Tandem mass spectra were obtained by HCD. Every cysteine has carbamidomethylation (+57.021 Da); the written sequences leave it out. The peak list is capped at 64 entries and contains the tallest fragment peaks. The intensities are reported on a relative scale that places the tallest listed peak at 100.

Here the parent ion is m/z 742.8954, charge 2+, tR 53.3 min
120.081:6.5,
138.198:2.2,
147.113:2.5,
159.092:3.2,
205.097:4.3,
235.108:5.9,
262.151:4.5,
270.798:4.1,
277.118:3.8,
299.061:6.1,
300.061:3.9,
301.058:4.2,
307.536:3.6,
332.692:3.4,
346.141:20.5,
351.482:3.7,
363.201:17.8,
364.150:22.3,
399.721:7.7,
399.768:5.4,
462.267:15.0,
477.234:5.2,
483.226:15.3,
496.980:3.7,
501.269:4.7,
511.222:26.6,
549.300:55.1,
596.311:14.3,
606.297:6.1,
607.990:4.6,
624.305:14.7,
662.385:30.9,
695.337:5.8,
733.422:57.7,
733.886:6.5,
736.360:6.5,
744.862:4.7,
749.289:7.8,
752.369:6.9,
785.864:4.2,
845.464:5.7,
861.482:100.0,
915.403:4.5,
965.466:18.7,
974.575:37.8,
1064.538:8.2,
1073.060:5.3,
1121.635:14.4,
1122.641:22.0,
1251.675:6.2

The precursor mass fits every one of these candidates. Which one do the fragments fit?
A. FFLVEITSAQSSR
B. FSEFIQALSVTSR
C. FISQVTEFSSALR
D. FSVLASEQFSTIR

B, namely FSEFIQALSVTSR. Matches among the b and y ions: 3 for A, 14 for B, 0 for C and 1 for D.

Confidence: 99%
Labelled peaks: {"120.081": "imm F", "235.108": "b2", "262.151": "y2", "277.118": "int(EF)", "346.141": "b3-H2O", "363.201": "y3", "364.150": "b3", "462.267": "y4", "477.234": "int(SEFI)", "483.226": "a4", "511.222": "b4", "549.300": "y5", "596.311": "a5", "606.297": "b5-H2O", "624.305": "b5", "662.385": "y6", "733.422": "y7", "733.886": "prec-H2O++", "752.369": "b6", "861.482": "y8", "974.575": "y9", "1121.635": "y10"}